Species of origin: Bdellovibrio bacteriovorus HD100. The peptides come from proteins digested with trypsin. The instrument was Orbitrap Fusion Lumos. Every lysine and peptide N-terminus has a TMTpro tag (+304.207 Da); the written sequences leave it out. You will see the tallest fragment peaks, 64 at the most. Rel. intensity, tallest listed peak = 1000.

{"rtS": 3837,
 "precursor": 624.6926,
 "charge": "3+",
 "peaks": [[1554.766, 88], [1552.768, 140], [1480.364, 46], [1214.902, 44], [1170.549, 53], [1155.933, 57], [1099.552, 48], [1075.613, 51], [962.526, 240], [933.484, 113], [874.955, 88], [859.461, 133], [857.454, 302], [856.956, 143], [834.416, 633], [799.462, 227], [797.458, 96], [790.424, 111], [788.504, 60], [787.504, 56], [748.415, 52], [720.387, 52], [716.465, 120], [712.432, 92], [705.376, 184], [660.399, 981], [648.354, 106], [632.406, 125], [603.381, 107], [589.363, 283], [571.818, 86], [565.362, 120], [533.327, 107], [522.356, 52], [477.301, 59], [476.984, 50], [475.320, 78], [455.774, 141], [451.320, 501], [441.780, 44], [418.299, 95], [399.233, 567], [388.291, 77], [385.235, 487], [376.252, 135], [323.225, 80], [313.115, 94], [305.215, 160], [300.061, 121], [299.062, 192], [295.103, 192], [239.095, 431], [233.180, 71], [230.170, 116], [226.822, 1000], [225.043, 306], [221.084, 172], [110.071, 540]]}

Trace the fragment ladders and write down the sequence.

A precursor at m/z 624.6926 with charge 3+ means a neutral mass of 1871.056 Da.

y-ion ladder, read starting at the C-terminus, from H2O plus a proton (19.018):
y1 451.320: +432.302 = K(+304.21)
y2 565.362: +114.042 = N
y3 712.432: +147.070 = F
y4 799.462: +87.030 = S
y5 962.526: +163.064 = Y
y6 1075.613: +113.087 = L/I
Subtracting the last y ion from MH+: 796.45 = an unassigned stretch

b fragments, read from the N-terminus, starting with one proton (1.007):
b2 475.320: +474.313 = maybe A + V, or G + L/I, after taking off the terminal +304.21; order not shown
b3 589.363: +114.043 = N
b4 660.399: +71.036 = A
b5 797.458: +137.059 = H

From these steps alone: <474.313>NAHLYSFNK. Any L could be I.

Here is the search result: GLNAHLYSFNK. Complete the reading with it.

[+304.2071]-GL weighs 474.313, for the gap of 474.313.
Peptide mass: 1871.055 Da (calculated).

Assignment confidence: 0.98
Peak labels: 110.071 -> imm. H; 305.215 -> intact tag; 399.233 -> b5(2+); 451.320 -> y1; 455.774 -> b6(2+); 475.320 -> b2; 565.362 -> y2; 571.818 -> b8-H2O(2+); 589.363 -> b3; 632.406 -> a4; 660.399 -> b4; 712.432 -> y3; 797.458 -> b5; 799.462 -> y4; 962.526 -> y5; 1075.613 -> y6